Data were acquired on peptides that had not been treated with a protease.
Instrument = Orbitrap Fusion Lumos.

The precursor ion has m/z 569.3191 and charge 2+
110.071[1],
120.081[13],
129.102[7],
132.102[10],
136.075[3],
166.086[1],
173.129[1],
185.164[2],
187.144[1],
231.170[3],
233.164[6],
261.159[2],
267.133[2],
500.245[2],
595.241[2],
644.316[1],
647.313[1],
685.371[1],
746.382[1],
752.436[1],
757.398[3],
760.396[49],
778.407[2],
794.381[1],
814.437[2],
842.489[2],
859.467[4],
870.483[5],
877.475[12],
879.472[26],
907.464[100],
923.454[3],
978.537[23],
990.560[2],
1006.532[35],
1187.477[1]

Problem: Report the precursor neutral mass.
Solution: Computed: 1136.624 Da. Method: (m/z − 1.00728) × 2.

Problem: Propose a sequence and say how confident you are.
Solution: FLVREDFVL [98%]

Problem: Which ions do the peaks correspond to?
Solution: [(120.081, "imm F"), (132.102, "y1"), (231.170, "y2"), (233.164, "a2"), (261.159, "b2"), (500.245, "int VRED"), (760.396, "b6"), (778.407, "y6"), (859.467, "y7-H2O"), (877.475, "y7"), (879.472, "a7"), (907.464, "b7"), (978.537, "a8"), (990.560, "y8"), (1006.532, "b8")]

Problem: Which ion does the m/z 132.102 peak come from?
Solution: m/z: 132.102 | Ion: y1 | Description: the last residue (L), charge 1+

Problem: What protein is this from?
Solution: Cathepsin G (CTSG, P08311, Homo sapiens), residues 52 to 60.

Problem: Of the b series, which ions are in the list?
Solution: b2, b6, b7 and b8.